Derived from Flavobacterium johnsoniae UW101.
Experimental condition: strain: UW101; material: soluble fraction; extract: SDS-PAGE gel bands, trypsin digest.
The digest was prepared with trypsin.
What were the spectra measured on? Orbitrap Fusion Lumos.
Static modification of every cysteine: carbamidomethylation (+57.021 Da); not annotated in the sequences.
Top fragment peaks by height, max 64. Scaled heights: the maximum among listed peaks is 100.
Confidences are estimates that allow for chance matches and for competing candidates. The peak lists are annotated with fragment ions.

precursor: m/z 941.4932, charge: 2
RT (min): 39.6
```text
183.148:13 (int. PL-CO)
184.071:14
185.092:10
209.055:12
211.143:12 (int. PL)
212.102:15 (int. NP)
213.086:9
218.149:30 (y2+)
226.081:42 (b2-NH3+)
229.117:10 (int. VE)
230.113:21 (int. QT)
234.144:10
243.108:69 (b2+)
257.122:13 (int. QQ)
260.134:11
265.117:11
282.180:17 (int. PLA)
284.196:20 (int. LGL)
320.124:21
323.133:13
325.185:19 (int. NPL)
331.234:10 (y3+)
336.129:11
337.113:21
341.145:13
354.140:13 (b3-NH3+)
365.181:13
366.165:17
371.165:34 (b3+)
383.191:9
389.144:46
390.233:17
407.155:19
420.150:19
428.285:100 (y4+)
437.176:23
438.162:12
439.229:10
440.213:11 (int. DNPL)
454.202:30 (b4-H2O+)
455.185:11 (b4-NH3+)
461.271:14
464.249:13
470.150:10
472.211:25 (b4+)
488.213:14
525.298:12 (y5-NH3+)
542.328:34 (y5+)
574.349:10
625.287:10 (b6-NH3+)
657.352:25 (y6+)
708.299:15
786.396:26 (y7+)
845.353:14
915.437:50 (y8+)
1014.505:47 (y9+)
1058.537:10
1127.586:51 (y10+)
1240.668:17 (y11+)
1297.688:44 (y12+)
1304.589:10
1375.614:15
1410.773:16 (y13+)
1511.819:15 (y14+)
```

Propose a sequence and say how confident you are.
NQQTLGLLVEEDNPLAK
ID confidence: confident

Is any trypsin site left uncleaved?
The peptide contains none.

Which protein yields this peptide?
GCN5-related N-acetyltransferase (Fjoh_3310, A5FEN7), residues 141 to 157.

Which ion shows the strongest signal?
The ion y4+ accounts for m/z 428.285: the last 4 residues (PLAK), charge 1+.